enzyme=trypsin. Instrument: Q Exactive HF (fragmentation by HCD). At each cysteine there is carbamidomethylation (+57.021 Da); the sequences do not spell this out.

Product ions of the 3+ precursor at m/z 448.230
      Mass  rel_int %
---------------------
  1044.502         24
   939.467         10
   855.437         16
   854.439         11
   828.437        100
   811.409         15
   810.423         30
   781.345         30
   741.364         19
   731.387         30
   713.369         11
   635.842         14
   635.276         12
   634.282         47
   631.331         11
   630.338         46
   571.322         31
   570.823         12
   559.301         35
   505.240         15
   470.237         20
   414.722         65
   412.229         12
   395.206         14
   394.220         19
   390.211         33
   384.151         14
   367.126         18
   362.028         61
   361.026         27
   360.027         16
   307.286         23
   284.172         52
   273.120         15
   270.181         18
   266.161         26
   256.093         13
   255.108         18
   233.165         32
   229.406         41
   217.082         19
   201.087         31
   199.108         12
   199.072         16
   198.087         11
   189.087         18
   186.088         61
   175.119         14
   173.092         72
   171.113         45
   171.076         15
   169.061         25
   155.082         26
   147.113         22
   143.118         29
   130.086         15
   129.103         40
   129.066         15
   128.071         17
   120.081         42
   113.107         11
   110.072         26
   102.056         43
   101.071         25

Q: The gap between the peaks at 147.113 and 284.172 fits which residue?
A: The residue mass of histidine (H) is 137.059, which matches the gap of 137.059.

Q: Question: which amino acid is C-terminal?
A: The residue is lysine (K).

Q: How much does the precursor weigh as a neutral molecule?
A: In daltons, 1341.668, from (m/z − 1.00728) × 3.

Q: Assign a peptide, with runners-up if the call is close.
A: {"LGQSEPTAFQHK": "99%"}

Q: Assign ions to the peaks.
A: 828.437 [y7]; 414.722 [y7²⁺]; 284.172 [y2]; 630.338 [y5]; 171.113 [b2]; 102.056 [Imm-E]; 120.081 [Imm-F]; 129.103 [y1-H2O]; 559.301 [y4]; 810.423 [y7-H2O]; 731.387 [y6]; 143.118 [a2]; 110.072 [Imm-H]; 266.161 [y2-H2O]; 101.071 [Imm-Q]; 1044.502 [y9]; 147.113 [y1]; 470.237 [y8-H2O²⁺]; 394.220 [y3-H2O]; 255.108 [int(GQS-H2O)]; 130.086 [y1-NH3]; 273.120 [int(GQS)]; 811.409 [y7-NH3]; 395.206 [y3-NH3]; 412.229 [y3]; 713.369 [y6-H2O]; 939.467 [y8-H2O]

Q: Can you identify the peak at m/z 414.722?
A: m/z 414.722 is labelled y7²⁺, which refers to the last 7 residues (PTAFQHK), charge 2+.

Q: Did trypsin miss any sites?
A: None were missed.